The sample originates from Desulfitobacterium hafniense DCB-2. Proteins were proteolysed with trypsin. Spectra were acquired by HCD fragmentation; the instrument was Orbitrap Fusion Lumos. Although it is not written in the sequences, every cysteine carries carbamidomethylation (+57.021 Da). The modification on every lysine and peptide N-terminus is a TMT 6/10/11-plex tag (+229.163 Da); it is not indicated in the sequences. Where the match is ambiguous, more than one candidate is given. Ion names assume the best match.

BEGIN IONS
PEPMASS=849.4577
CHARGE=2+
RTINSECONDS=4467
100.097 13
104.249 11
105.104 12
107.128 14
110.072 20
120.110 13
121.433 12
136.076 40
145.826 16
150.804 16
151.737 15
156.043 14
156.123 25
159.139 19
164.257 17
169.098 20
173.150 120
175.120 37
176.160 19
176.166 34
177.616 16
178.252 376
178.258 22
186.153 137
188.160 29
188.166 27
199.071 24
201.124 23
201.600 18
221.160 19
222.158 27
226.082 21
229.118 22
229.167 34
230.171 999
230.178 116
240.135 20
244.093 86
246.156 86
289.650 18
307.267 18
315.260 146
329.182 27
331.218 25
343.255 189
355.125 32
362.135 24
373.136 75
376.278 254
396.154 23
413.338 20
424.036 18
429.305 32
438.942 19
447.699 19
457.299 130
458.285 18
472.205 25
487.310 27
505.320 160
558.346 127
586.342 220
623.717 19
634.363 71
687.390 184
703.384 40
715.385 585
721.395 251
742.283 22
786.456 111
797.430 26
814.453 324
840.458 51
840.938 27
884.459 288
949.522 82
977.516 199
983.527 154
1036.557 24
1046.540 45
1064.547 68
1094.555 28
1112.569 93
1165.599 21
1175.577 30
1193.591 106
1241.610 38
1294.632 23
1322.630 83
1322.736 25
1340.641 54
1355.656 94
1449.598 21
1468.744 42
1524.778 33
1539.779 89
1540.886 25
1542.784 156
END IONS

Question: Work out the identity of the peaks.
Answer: 136.076 = immonium Y | 201.124 = EV-CO internal | 226.082 = NE-H2O internal | 229.118 = EV internal | 230.171 = tag ion | 244.093 = NE internal | 315.260 = a1 | 343.255 = b1 | 355.125 = NEE-H2O internal | 373.136 = NEE internal | 376.278 = y1 | 429.305 = a2 | 457.299 = b2 | 472.205 = NEEV internal | 487.310 = y2-H2O | 505.320 = y2 | 558.346 = a3 | 586.342 = b3 | 634.363 = y3 | 687.390 = a4 | 703.384 = y4-H2O | 715.385 = b4 | 721.395 = y4 | 786.456 = a5 | 797.430 = b5-NH3 | 814.453 = b5 | 840.458 = prec-H2O^2+ | 840.938 = prec-NH3^2+ | 884.459 = y5 | 949.522 = a6 | 977.516 = b6 | 983.527 = y6 | 1036.557 = a7 | 1046.540 = b7-H2O | 1064.547 = b7 | 1094.555 = y7-H2O | 1112.569 = y7 | 1165.599 = a8 | 1175.577 = b8-H2O | 1193.591 = b8 | 1241.610 = y8 | 1294.632 = a9 | 1322.630 = b9 | 1355.656 = y9

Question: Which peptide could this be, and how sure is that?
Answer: LNEEVYSEEK
How sure: 99%

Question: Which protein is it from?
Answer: Methyltransferase type 11 (Dhaf_0334, B8G0Y2), residues 225 to 234.